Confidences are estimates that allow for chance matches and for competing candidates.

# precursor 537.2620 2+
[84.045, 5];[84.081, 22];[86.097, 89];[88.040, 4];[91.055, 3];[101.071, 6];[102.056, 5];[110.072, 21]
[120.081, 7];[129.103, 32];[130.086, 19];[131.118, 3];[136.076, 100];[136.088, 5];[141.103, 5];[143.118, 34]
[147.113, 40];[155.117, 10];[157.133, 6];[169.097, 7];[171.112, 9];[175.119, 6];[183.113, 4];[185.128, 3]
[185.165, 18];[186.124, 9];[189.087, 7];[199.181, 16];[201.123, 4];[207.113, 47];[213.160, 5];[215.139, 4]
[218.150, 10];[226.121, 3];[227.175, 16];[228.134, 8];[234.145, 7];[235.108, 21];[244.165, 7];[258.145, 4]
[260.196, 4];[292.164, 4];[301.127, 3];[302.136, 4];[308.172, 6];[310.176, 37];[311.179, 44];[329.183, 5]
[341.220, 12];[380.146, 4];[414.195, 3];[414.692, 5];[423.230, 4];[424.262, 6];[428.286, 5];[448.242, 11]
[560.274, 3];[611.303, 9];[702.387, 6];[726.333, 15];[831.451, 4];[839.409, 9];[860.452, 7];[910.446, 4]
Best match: YALN(deam)YTEAK
Confidence in the match: 99%
Close rivals: n/a
Formula: C49H72N10O17 | Source protein: Small ribosomal subunit protein eS4 (rps-4, Q9N3X2) | Protein positions: 53-61
Peak labels: immonium Y (136.076), immonium L/I (86.097), a2 (207.113), y1 (147.113), y1-H2O (129.103), immonium K-NH3 (84.081), b2 (235.108), y1-NH3 (130.086), y6 (726.333), y4 (448.242), y2 (218.150), y5 (611.303), y7 (839.409), internal AL-CO (157.133), immonium E (102.056), immonium E-H2O (84.045), y3-H2O (329.183), y2-NH3 (201.123), internal N(deam)YT (380.146), internal TEA (302.136), y8 (910.446), internal AL (185.128)

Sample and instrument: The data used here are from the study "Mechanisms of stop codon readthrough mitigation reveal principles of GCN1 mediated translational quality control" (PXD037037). The study's record names Caenorhabditis elegans and Homo sapiens. The proteins had been digested by trypsin. The peptide ions were fragmented by HCD; the mass spectrometer was Q Exactive HF.